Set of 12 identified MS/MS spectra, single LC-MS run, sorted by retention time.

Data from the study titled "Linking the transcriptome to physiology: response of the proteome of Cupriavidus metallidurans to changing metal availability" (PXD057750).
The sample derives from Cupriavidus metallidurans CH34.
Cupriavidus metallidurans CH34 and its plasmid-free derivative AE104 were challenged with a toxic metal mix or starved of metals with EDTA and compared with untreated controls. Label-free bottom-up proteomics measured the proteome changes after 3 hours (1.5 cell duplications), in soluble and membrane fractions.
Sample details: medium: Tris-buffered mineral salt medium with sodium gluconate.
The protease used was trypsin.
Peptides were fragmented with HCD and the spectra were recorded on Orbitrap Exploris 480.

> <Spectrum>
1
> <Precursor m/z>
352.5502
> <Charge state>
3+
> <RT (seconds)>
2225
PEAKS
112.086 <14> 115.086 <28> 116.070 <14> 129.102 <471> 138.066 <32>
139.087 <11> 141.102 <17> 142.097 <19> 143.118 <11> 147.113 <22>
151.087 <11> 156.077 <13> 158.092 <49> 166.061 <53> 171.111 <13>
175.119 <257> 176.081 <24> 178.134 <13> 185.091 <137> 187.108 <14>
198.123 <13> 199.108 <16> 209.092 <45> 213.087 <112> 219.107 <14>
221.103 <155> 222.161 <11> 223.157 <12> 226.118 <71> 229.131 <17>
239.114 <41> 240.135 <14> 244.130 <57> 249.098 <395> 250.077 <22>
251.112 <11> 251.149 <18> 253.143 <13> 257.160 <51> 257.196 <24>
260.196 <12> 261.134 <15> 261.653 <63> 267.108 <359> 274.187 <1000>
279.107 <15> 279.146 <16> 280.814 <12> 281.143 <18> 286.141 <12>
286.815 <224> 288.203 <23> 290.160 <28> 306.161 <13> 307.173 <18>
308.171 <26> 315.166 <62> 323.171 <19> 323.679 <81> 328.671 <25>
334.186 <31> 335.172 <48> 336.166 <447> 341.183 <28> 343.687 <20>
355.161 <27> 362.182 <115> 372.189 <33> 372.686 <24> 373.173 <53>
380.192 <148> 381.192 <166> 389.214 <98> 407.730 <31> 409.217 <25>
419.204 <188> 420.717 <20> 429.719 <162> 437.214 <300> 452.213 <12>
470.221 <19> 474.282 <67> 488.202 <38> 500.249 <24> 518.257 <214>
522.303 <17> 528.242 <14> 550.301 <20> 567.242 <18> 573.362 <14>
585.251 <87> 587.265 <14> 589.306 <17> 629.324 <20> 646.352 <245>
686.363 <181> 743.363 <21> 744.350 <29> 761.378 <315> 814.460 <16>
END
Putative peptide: LKKPDWIR
Assignment confidence: fairly confident
Modified residues: none | Calculated mass: 1054.6287 Da | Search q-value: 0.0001 | Observed mass: 1054.629 Da | Stretches of unproven order: L1-K2
Annotated peaks:
m/z 175.119: y1
m/z 686.363: y5
m/z 474.282: y3
m/z 158.092: y1-NH3
m/z 335.172: y5-NH3^2
m/z 407.730: y6^2
m/z 288.203: y2
m/z 343.687: y5^2
m/z 229.131: y3-NH3^2
m/z 589.306: y4
m/z 814.460: y6
m/z 112.086: imm R-NH3
Looks chimeric with: EHLGLPDKEDVR (4+, m/z 352.69): b2 267.108, y2 274.187, b3 380.192, y3 389.214, b4 437.214, y4 518.257, b5 550.301, y5 646.352, y6 761.378

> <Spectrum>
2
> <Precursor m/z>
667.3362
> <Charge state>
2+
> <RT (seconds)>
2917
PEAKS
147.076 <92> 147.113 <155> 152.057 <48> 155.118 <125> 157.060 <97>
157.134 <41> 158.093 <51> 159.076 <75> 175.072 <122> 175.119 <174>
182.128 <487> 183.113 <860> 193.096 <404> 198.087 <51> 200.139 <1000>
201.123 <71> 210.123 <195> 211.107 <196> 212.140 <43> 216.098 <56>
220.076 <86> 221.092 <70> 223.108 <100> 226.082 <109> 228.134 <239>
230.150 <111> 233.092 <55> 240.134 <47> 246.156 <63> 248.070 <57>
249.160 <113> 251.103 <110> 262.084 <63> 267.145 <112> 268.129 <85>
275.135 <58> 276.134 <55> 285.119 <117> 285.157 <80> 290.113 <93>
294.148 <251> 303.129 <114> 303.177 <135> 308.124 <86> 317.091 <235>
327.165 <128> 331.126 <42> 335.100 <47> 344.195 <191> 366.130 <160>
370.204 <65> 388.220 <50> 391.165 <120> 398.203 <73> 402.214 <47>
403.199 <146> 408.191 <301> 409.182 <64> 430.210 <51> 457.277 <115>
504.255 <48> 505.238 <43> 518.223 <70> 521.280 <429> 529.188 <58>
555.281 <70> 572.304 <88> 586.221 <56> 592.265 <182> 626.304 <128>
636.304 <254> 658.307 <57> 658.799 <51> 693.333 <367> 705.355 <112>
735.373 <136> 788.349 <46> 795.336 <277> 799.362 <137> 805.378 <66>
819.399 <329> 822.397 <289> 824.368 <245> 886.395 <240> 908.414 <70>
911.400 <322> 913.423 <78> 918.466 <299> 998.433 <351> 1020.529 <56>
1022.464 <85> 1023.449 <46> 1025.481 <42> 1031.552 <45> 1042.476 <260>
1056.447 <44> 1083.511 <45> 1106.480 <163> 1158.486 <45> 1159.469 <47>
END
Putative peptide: TGGSIVNISSDAGR
Assignment confidence: fairly confident
Modified residues: none | Calculated mass: 1332.6634 Da | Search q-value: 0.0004 | Observed mass: 1332.658 Da | Stretches of unproven order: T1-G2, S10-D11, A12-G13
Annotated peaks:
m/z 819.399: y8
m/z 918.466: y9
m/z 592.265: y6
m/z 175.119: y1
m/z 303.177: y3
m/z 285.119: b4-H2O
m/z 303.129: b4
m/z 705.355: y7
m/z 159.076: b2
m/z 398.203: b5-H2O
m/z 275.135: a4
m/z 216.098: b3
m/z 158.093: y1-NH3
m/z 198.087: b3-H2O
m/z 1031.552: y10
m/z 505.238: y5
Looks chimeric with: QVGYSYDINM[+15.9949]K (2+, m/z 667.31): y1 147.113, b2 228.134, b3 285.157, y2 294.148, y3 408.191, y5 636.304, y6 799.362, y7 886.395, y9 1106.480

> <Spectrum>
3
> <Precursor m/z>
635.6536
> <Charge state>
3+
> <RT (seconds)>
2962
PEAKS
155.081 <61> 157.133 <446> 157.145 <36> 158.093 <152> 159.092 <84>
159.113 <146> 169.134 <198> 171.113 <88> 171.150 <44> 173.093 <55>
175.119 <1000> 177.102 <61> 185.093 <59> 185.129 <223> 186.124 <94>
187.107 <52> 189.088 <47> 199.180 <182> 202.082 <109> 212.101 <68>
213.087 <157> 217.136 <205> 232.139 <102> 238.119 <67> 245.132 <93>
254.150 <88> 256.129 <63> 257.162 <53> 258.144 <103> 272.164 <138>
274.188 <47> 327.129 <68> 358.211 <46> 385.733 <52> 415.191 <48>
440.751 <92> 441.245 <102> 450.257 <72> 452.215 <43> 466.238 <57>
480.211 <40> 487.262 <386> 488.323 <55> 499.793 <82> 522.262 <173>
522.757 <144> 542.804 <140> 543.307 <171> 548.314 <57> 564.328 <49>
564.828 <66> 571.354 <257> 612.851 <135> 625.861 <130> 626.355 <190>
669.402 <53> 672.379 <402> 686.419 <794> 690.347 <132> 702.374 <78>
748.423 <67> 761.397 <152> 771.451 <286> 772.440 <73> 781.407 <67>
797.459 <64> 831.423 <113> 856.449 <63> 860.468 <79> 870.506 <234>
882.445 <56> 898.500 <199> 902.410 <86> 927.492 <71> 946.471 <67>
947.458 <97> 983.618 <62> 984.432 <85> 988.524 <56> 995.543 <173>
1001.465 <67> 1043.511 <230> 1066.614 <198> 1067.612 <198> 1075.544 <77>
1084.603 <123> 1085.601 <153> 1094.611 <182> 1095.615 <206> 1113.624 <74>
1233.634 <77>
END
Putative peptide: LMAEGGLSASQVAGTGKDGR
Assignment confidence: confident
Modified residues: none | Calculated mass: 1903.9422 Da | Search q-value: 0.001 | Observed mass: 1903.939 Da | Stretches of unproven order: L1-M2, A3-G5, G6-L7, S8-A9, G14-D18
Annotated peaks:
m/z 175.119: y1
m/z 217.136: a2
m/z 158.093: y1-NH3
m/z 761.397: y8
m/z 690.347: y7
m/z 232.139: y2
m/z 245.132: b2
m/z 860.468: y9
m/z 702.374: y15^2
m/z 1075.544: y11
m/z 1233.634: y13
m/z 988.524: y10

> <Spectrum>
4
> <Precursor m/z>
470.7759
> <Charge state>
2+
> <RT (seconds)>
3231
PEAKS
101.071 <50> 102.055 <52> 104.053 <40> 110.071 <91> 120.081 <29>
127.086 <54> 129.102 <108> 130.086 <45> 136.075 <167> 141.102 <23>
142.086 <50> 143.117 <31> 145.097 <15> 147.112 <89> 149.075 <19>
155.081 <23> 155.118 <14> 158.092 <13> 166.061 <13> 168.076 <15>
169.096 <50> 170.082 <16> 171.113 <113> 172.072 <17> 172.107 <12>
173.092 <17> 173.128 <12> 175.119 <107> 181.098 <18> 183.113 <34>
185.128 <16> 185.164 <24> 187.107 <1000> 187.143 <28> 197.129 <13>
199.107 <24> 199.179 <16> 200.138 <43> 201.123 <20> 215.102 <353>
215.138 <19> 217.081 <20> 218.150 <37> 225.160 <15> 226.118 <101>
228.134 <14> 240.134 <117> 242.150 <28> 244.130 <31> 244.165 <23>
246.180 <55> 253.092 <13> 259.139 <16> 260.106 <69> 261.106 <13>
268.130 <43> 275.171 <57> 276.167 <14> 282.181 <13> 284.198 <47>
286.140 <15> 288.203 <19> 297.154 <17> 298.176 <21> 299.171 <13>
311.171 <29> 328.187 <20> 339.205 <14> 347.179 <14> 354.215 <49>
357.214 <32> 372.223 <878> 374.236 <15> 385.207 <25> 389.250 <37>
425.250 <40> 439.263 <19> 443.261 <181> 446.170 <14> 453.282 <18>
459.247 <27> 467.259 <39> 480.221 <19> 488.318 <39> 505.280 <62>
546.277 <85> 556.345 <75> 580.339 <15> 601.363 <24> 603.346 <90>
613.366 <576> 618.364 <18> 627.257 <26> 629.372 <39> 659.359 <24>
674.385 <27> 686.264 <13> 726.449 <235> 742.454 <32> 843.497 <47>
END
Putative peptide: DVIGLAPGAK
Assignment confidence: confident
Modified residues: none | Calculated mass: 939.5389 Da | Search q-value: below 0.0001 | Observed mass: 939.537 Da | Stretches of unproven order: D1-V2
Annotated peaks:
m/z 187.107: a2
m/z 372.223: y4
m/z 613.366: y7
m/z 215.102: b2
m/z 726.449: y8
m/z 443.261: y5
m/z 171.113: int. IG
m/z 129.102: y1-H2O
m/z 226.118: int. APG
m/z 147.112: y1
m/z 556.345: y6
m/z 275.171: y3
m/z 127.086: int. PG-CO
m/z 169.096: int. AP
m/z 354.215: y4-H2O
m/z 284.198: int. IGL
m/z 130.086: y1-NH3
m/z 200.138: y2-H2O
m/z 218.150: y2
m/z 357.214: a4
m/z 143.117: int. IG-CO
m/z 242.150: int. GLA
m/z 385.207: b4
m/z 141.102: int. AP-CO
m/z 155.081: int. PG
m/z 201.123: y2-NH3
m/z 328.187: b3
m/z 297.154: int. APGA
m/z 185.128: int. LA
m/z 339.205: int. GLAP
m/z 282.181: int. LAP
Looks chimeric with: NIHDM[+15.9949]YLMQVK (3+, m/z 469.90): b2 228.134, y2 246.180, y3 374.236, b4 480.221, y4 505.280, y5 618.364, b5 627.257

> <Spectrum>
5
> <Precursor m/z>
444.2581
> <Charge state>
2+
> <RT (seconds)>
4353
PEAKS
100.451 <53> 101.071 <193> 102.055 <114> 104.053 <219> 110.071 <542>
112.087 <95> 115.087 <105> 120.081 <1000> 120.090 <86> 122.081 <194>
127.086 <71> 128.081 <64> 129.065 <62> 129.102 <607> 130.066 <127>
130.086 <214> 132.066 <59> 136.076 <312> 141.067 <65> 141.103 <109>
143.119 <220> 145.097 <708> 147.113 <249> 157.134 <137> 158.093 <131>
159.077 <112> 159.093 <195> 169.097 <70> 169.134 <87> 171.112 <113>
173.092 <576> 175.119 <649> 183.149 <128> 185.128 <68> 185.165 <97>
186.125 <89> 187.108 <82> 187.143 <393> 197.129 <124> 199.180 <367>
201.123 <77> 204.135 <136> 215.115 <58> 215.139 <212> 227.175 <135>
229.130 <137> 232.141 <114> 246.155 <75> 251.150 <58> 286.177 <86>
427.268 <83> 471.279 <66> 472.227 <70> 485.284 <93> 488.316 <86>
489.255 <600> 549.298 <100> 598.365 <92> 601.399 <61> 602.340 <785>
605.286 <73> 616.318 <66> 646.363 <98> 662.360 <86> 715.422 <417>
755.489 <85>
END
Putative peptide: TAILGWAR
Assignment confidence: confident
Modified residues: none | Calculated mass: 886.5025 Da | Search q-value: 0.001 | Observed mass: 886.502 Da | Stretches of unproven order: T1-A2, G5-W6
Annotated peaks:
m/z 602.340: y5
m/z 145.097: a2
m/z 175.119: y1
m/z 489.255: y4
m/z 173.092: b2
m/z 715.422: y6
m/z 159.093: imm W
m/z 229.130: y2-NH3
m/z 158.093: y1-NH3
m/z 112.087: imm R-NH3
m/z 286.177: b3
m/z 246.155: y2
m/z 472.227: y4-NH3

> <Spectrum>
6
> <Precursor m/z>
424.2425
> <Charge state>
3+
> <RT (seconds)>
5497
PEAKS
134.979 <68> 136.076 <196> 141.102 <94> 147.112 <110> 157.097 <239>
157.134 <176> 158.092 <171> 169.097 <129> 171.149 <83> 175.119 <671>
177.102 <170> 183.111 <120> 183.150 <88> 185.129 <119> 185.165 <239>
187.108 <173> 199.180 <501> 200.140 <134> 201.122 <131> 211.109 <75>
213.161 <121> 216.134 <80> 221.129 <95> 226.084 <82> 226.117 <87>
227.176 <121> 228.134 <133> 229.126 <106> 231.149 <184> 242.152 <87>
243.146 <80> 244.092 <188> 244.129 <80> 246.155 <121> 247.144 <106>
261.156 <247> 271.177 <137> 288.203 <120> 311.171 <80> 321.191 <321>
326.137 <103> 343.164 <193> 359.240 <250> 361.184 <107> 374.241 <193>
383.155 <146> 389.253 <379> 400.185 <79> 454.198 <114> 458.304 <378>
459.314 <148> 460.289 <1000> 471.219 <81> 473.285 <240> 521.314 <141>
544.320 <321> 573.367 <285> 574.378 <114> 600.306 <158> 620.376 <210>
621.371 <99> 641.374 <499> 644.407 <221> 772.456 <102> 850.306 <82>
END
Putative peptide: GVQDVGAALATLR
Assignment confidence: confident
Modified residues: none | Calculated mass: 1269.7041 Da | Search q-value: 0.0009 | Observed mass: 1269.706 Da | Stretches of unproven order: G1-V2, Q3-D4, G6-A7
Annotated peaks:
m/z 460.289: y4
m/z 175.119: y1
m/z 389.253: y3
m/z 573.367: y5
m/z 157.097: b2
m/z 644.407: y6
m/z 158.092: y1-NH3
m/z 383.155: b4-NH3
m/z 271.177: y2-NH3
m/z 228.134: int. VGA
m/z 288.203: y2
m/z 772.456: y8
m/z 400.185: b4

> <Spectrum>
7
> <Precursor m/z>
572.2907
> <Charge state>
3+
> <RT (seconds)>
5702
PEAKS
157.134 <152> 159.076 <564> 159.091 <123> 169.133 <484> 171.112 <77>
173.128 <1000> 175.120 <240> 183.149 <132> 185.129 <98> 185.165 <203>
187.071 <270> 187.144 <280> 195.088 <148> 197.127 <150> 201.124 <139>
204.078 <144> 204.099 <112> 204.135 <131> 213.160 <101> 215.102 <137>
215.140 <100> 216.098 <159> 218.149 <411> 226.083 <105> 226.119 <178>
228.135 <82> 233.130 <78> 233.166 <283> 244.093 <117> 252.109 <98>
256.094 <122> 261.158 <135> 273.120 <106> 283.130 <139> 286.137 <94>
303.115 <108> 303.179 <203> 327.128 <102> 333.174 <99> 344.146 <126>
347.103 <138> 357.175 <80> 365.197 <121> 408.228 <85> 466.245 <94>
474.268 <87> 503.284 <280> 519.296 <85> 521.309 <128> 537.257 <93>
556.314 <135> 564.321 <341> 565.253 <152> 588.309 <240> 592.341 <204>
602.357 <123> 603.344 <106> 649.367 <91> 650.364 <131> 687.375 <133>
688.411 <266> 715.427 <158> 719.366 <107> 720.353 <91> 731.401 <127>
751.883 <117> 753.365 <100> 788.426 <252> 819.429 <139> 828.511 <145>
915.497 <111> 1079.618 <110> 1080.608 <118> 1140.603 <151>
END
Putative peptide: DAC[+57.0215]AAFGGHIIVGLDAK
Assignment confidence: confident
Modified residues: carbamidomethylation on C3 | Calculated mass: 1713.8508 Da | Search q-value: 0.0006 | Observed mass: 1713.850 Da | Stretches of unproven order: D1-A2, A5-F6, G7-H9, G13-L14, A16-K17
Annotated peaks:
m/z 159.076: a2
m/z 218.149: y2
m/z 503.284: y5
m/z 187.071: b2
m/z 715.427: y7
m/z 828.511: y8
m/z 201.124: y2-NH3
m/z 347.103: b3
m/z 602.357: y6
m/z 1079.618: y11
m/z 333.174: y3
m/z 252.109: int. GGH
m/z 286.137: int. GLD
m/z 649.367: y13^2
m/z 357.175: int. GLDA

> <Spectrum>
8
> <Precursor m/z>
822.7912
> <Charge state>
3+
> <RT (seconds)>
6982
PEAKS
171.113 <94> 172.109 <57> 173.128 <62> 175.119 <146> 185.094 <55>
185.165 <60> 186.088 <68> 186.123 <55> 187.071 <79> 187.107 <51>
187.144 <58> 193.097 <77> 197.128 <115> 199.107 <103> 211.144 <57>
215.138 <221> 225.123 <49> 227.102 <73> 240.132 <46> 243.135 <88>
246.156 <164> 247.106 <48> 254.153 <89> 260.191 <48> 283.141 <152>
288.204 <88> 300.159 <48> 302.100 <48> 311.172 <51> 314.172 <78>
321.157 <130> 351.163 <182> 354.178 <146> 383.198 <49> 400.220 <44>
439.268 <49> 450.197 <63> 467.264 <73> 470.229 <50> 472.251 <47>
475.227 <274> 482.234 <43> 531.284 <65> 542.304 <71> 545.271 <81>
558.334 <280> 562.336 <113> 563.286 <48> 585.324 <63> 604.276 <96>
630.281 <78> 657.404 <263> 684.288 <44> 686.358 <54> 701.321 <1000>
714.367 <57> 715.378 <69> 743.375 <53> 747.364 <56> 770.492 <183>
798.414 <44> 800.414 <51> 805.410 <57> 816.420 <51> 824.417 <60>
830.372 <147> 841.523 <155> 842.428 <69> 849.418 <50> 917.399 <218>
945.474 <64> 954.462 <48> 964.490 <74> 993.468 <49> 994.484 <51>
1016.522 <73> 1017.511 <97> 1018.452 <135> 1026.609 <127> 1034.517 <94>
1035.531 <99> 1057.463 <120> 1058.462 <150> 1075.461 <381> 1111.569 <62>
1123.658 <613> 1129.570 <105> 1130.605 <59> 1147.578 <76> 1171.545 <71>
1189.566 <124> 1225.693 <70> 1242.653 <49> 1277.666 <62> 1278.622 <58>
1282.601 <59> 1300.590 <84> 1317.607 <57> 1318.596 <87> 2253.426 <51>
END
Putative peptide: EKALGEDVVTSLTPGQALVGVVQR
Assignment confidence: fairly confident
Modified residues: none | Calculated mass: 2465.3490 Da | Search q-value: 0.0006 | Observed mass: 2465.352 Da | Stretches of unproven order: E1-V8, V9-S11, G15-Q16, G20-Q23
Annotated peaks:
m/z 1123.658: y11
m/z 558.334: y5
m/z 657.404: y6
m/z 770.492: y7
m/z 841.523: y8
m/z 283.141: int. PGQ
m/z 354.178: int. PGQA
m/z 175.119: y1
m/z 1026.609: y10
m/z 562.336: y11^2
m/z 1129.570: b11
m/z 314.172: int. DVV
m/z 467.264: int. PGQAL
m/z 842.428: b8
m/z 1111.569: b11-H2O
m/z 824.417: b8-H2O
m/z 311.172: b3-H2O
m/z 1242.653: b12
m/z 302.100: int. GED
m/z 240.132: b2-H2O

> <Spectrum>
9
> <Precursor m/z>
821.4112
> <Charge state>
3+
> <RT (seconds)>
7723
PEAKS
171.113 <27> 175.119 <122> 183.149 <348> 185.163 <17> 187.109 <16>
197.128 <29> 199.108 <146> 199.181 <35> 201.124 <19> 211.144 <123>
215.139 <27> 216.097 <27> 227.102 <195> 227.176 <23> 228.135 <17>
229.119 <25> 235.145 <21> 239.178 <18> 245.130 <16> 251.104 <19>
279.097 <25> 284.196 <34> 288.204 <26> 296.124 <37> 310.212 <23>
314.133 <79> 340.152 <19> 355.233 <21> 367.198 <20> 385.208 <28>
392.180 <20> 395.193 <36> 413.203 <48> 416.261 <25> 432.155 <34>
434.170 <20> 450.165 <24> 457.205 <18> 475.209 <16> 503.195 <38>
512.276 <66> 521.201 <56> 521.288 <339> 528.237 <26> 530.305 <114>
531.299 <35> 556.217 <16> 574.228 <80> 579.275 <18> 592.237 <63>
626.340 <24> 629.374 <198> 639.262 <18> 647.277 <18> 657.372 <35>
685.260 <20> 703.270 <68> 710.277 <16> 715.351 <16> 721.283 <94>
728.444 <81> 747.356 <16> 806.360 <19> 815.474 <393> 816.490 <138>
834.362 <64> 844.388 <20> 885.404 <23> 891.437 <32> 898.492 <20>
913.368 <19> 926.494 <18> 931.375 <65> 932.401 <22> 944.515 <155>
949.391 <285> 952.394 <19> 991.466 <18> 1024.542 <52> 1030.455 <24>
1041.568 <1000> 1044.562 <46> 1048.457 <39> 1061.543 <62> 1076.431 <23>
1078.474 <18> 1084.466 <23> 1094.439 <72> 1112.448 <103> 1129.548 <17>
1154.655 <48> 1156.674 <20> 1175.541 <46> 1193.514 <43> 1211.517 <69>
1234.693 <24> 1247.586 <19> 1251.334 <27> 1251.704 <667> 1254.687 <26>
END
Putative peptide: SGGTM[+15.9949]AAELDYVPLPESVVNQIR
Assignment confidence: confident
Modified residues: oxidation on M5 | Calculated mass: 2461.2159 Da | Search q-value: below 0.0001 | Observed mass: 2461.212 Da | Stretches of unproven order: S1-M5
Annotated peaks:
m/z 1041.568: y9
m/z 1251.704: y11
m/z 815.474: y7
m/z 183.149: int. PL-CO
m/z 521.288: y9^2
m/z 949.391: b10
m/z 629.374: y5
m/z 227.102: int. PE
m/z 944.515: y8
m/z 199.108: int. PE-CO
m/z 211.144: int. PL
m/z 175.119: y1
m/z 530.305: y4
m/z 1112.448: b11
m/z 721.283: b8
m/z 728.444: y6
m/z 574.228: b7-H2O
m/z 314.133: int. PES
m/z 1094.439: b11-H2O
m/z 1211.517: b12
m/z 703.270: b8-H2O
m/z 931.375: b10-H2O
m/z 834.362: b9
m/z 592.237: b7
m/z 521.201: b6
m/z 1024.542: y9-NH3
m/z 413.203: int. PESV
m/z 1154.655: y10
m/z 1193.514: b12-H2O
m/z 1048.457: b11-CH4SO
m/z 503.195: b6-H2O
m/z 296.124: int. PES-H2O
m/z 432.155: b5-H2O
m/z 197.128: int. VP
m/z 385.208: int. AAEL
m/z 216.097: int. GGT
m/z 528.237: b7-CH4SO
m/z 288.204: y2
m/z 229.119: int. LD
m/z 279.097: int. DY
m/z 416.261: y3
m/z 450.165: b5
m/z 1084.466: a11
m/z 310.212: int. VPL
m/z 392.180: int. LDY
m/z 251.104: int. DY-CO
m/z 201.124: int. LD-CO
m/z 457.205: b6-CH4SO
m/z 187.109: int. SV

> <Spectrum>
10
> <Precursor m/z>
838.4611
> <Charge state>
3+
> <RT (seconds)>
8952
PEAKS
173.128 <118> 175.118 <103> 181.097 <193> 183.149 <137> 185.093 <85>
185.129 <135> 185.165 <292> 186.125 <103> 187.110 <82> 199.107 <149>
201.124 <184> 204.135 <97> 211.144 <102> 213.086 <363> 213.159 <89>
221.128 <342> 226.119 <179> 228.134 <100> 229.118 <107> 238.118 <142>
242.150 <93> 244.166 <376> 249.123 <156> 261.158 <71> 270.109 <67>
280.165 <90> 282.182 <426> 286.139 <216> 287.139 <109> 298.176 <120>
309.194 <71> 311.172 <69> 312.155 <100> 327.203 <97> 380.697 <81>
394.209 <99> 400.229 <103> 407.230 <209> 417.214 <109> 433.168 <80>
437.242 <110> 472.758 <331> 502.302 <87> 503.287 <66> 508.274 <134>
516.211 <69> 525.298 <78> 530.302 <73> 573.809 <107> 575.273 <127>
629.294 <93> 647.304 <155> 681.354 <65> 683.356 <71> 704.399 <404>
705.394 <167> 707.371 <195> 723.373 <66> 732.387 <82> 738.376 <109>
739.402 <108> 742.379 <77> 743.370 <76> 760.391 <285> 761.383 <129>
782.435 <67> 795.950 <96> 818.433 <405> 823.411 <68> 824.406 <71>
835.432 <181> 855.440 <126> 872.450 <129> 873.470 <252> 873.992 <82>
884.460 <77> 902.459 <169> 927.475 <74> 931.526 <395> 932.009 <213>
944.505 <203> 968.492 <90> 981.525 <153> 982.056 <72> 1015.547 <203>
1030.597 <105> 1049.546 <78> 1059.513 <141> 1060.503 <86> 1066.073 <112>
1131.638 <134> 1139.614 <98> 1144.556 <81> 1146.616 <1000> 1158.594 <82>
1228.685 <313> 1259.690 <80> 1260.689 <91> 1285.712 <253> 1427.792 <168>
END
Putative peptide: AAPDGYTLLLAAAGPTVINPSLYPK
Assignment confidence: confident
Modified residues: none | Calculated mass: 2512.3577 Da | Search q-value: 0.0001 | Observed mass: 2512.361 Da | Stretches of unproven order: A1-L9, P20-L22, P24-K25
Annotated peaks:
m/z 818.433: y7
m/z 704.399: y6
m/z 931.526: y8
m/z 244.166: y2
m/z 1228.685: y11
m/z 1285.712: y12
m/z 407.230: y3
m/z 1015.547: b10
m/z 226.119: int. AGP
m/z 902.459: b9
m/z 1427.792: y14
m/z 705.394: y14-H2O^2
m/z 647.304: int. PDGYTL
m/z 1131.638: y10
m/z 298.176: int. PTV
m/z 1030.597: y9
m/z 1139.614: b12-H2O
m/z 327.203: int. VIN
m/z 280.165: int. PTV-H2O
m/z 502.302: y4-H2O
m/z 884.460: b9-H2O
m/z 270.109: int. PDG
m/z 503.287: y4-NH3

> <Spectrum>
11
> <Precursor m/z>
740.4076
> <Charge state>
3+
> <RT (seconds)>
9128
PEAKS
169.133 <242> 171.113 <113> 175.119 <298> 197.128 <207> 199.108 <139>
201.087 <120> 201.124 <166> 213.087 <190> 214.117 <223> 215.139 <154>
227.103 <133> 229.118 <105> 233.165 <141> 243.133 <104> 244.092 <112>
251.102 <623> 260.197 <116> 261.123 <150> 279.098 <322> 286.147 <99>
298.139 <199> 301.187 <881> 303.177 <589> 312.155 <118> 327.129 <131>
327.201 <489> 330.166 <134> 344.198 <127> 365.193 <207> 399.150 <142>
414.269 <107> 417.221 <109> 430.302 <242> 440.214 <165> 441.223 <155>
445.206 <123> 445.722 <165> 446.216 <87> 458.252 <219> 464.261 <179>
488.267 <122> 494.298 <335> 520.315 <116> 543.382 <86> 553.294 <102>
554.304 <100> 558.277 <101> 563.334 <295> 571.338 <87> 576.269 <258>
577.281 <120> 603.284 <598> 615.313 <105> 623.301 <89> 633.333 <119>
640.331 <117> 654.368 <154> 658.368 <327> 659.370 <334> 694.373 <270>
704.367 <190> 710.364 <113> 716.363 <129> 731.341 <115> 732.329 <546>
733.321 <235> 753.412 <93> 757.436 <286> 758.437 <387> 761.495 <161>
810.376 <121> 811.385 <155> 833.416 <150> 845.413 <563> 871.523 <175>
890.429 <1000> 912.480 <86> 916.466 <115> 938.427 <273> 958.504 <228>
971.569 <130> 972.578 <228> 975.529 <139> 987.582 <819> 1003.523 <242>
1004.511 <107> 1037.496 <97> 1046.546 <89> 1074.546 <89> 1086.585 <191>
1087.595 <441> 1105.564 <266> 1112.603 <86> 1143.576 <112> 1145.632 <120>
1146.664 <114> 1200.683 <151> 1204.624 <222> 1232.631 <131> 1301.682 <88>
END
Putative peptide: FRESIAEGLASAPEAFIGLLK
Assignment confidence: confident
Modified residues: none | Calculated mass: 2218.1998 Da | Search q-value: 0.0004 | Observed mass: 2218.201 Da | Stretches of unproven order: F1-R2, E3-I5, S11-A12, P13-E14, A15-F16, G18-L19, L20-K21
Annotated peaks:
m/z 890.429: b8
m/z 987.582: y9
m/z 758.437: y15^2
m/z 494.298: y9^2
m/z 1003.523: b9
m/z 430.302: y4
m/z 958.504: y19^2
m/z 1204.624: a12
m/z 298.139: int. APE
m/z 704.367: b6
m/z 445.722: b8^2
m/z 761.495: y7
m/z 833.416: b7
m/z 975.529: a9
m/z 330.166: int. ESI
m/z 1232.631: b12
m/z 445.206: int. PEAF
m/z 633.333: b5
m/z 312.155: int. ESI-H2O
m/z 260.197: y2
m/z 1143.576: b11-H2O
m/z 615.313: b5-H2O
m/z 1074.546: b10
m/z 543.382: y5
Looks chimeric with: NHLVVMPDADLDQAVDALVGAAYGSAGER (4+, m/z 739.36): y1 175.119, b3 365.193, b4 464.261, y6 576.269, b6 694.373, y8 810.376, y10 938.427, y11 1037.496

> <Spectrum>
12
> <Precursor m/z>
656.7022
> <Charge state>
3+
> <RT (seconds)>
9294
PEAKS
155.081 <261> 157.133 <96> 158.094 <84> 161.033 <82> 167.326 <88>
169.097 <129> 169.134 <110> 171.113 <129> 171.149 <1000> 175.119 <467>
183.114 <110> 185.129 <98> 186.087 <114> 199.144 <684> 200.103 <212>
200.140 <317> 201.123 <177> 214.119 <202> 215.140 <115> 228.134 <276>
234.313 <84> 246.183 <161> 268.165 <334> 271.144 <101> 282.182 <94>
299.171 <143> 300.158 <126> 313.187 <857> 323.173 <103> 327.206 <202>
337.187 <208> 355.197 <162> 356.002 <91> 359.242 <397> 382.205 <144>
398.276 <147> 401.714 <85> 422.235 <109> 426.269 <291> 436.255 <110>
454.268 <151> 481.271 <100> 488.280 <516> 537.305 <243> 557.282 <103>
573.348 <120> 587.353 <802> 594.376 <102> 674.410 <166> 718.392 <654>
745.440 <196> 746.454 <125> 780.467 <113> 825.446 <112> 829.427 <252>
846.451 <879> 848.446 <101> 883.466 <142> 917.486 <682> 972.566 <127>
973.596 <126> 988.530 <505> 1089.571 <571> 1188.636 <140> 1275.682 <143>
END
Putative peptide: VVNLPGLSVTAAQMVEALR
Assignment confidence: confident
Modified residues: none | Calculated mass: 1967.0874 Da | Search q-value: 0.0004 | Observed mass: 1967.085 Da | Stretches of unproven order: P5-L7, A17-L18
Annotated peaks:
m/z 171.149: a2
m/z 846.451: y7
m/z 313.187: b3
m/z 587.353: y5
m/z 199.144: b2
m/z 917.486: y8
m/z 718.392: y6
m/z 1089.571: y10
m/z 488.280: y4
m/z 988.530: y9
m/z 175.119: y1
m/z 359.242: y3
m/z 268.165: int. LPG
m/z 200.140: int. NL-CO
m/z 426.269: b4
m/z 228.134: int. NL
m/z 155.081: int. PG
m/z 829.427: y7-NH3
m/z 200.103: int. AQ
m/z 214.119: int. VN
m/z 201.123: int. LS
m/z 355.197: int. PGLS
m/z 454.268: int. PGLSV
m/z 398.276: a4
m/z 1275.682: y12
m/z 1188.636: y11
m/z 171.113: int. GL
m/z 780.467: b8
m/z 183.114: int. LS-H2O
m/z 185.129: int. AL
m/z 157.133: int. AL-CO
m/z 158.094: y1-NH3